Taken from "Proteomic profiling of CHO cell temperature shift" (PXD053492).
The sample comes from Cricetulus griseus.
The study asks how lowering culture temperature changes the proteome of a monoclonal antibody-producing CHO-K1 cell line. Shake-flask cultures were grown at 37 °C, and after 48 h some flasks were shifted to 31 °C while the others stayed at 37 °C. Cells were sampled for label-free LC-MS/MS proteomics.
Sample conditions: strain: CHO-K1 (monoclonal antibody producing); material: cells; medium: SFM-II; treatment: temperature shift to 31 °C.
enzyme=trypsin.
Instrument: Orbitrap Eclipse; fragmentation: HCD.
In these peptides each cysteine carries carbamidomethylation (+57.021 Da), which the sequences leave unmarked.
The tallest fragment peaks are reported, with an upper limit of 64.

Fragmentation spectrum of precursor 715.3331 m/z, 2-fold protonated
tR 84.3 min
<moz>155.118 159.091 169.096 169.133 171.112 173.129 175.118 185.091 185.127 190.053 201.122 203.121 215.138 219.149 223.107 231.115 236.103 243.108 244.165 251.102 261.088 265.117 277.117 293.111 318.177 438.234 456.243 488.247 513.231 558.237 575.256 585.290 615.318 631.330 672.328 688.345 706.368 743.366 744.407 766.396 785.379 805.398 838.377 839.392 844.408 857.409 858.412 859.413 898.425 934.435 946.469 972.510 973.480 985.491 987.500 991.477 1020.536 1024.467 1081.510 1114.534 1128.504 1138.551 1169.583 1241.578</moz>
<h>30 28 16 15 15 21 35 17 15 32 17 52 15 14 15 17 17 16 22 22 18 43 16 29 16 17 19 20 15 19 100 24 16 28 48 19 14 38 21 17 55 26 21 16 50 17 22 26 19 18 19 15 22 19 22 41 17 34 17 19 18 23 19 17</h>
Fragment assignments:
175.118,y1
190.053,b1
261.088,b2
488.247,y4
585.290,y11(2+)
785.379,y7
985.491,y9
1169.583,y11
Peptide: (ac)-M(ox)APSSLAPEPESR (0.90)
PTMs: acetylation on the N-terminus and oxidation on M1
Chemical formula: C59H96N16O23S
Calculated mass: 1428.6555 Da